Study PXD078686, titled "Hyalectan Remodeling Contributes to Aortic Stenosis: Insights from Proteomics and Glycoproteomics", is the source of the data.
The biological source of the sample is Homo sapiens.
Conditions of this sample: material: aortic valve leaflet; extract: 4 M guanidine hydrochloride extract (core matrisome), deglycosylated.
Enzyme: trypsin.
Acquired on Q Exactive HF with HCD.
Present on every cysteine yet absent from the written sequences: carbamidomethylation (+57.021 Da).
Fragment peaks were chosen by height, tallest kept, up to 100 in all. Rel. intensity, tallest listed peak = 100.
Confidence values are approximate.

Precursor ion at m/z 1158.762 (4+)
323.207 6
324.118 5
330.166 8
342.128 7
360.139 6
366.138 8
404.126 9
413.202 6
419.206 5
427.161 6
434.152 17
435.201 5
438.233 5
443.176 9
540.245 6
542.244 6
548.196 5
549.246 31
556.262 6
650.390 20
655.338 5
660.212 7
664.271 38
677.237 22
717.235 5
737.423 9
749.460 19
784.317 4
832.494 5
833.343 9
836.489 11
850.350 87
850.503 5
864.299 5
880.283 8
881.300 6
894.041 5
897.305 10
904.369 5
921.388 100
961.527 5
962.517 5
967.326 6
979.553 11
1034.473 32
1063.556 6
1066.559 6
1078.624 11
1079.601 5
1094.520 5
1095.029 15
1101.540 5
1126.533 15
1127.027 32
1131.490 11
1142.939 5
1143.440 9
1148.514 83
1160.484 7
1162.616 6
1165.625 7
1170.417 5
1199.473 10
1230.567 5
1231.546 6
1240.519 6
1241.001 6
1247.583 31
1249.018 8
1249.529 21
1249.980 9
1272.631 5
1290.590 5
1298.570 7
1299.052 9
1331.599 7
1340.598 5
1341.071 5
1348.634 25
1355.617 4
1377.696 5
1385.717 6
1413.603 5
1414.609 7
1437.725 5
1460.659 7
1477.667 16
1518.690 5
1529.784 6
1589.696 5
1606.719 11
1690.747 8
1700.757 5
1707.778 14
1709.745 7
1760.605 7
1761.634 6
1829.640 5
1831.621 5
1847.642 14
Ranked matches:
  CICNEGYSGEDCSEVSPPKDLVVTEVTEETVNLAWDNEMR | 99%
Modified residues: only the fixed ones
Monoisotopic mass: 4631.0084 Da
Intensity explained: 66%
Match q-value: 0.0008
From protein: Tenascin (TNC, P24821)
Order not shown by the fragments: C1-C3, G6-E10, D11-V15, P17-D20, T24-E25, E38-R40
Fragment ions:
921.39: y(7)
850.35: y(6)
1148.51: y(9)
664.27: y(5)
1034.47: y(8)
1247.58: y(10)
549.25: y(4)
1348.63: y(11)
677.24: b(5)
1249.53: b(22)++ isotope
650.39: int. PPKDLV
434.15: b(3)
1477.67: y(12)
1847.64: b(16)
1707.78: y(14)
1131.49: y(9)-NH3
1606.72: y(13)
1199.47: b(21)++
404.13: int. CNE
1143.44: b(20)++ isotope
1249.02: b(22)++
330.17: int. VTE
1690.75: y(14)-NH3
880.28: b(7)-NH3
1460.66: y(12)-NH3
660.21: b(5)-NH3
1298.57: b(23)++
1331.60: y(11)-NH3
1760.61: b(15)
342.13: int. TEE-H2O
1240.52: b(22)-NH3++
323.21: int. PPK
413.20: int. EVSP
967.33: b(8)-NH3
360.14: int. TEE
438.23: int. PPKD
1142.94: b(20)++
1170.42: b(10)
717.24: b(6)-NH3
904.37: y(7)-NH3
435.20: y(3)
1589.70: y(13)-NH3
1829.64: b(16)-H2O
548.20: b(4)
1413.60: b(25)++
1230.57: y(10)-NH3